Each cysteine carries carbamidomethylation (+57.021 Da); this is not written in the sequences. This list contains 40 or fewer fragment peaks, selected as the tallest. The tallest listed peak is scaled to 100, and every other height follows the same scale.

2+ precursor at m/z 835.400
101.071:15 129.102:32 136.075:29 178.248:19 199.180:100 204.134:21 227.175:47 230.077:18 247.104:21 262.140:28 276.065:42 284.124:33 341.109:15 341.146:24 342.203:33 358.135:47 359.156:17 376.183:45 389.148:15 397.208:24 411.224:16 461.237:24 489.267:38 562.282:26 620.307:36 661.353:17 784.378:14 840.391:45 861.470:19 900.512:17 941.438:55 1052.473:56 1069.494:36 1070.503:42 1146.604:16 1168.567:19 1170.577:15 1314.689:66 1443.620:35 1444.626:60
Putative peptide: IIDCVQTGYMLNDK [high, 99%]
Modifications: only the fixed ones
Chemical formula: C71H116N18O24S2
Calculated mass: 1668.7851 Da
Intensity explained: 66%
Cleavages seen: 10 of 13
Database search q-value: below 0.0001
Taxon: Prevotella intermedia
Observed mass: 1668.785 Da
Order taken from the database: G8-Y9, D13-K14
Peak assignments: 262.140 -> y2 | 376.183 -> y3 | 489.267 -> y4 | 620.307 -> y5 | 840.391 -> y7 | 941.438 -> y8 | 1069.494 -> y9 | 1168.567 -> y10 | 1443.620 -> y12 | 227.175 -> b2 | 342.203 -> b3 | 129.102 -> y1-H2O | 359.156 -> y3-NH3 | 1052.473 -> y9-NH3 | 199.180 -> a2 | 230.077 -> int(ND) | 276.065 -> int(DC) | 389.148 -> int(IDC) | 101.071 -> Q immonium | 136.075 -> Y immonium | 1070.503 -> y9 iso1 | 1444.626 -> y12 iso1

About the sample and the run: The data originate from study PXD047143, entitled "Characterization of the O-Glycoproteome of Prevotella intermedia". Derived from Prevotella intermedia ATCC 25611 = DSM 20706. Experimental condition: strain: ATCC 25611. Proteolysis: trypsin. Which instrument? Orbitrap Fusion Lumos.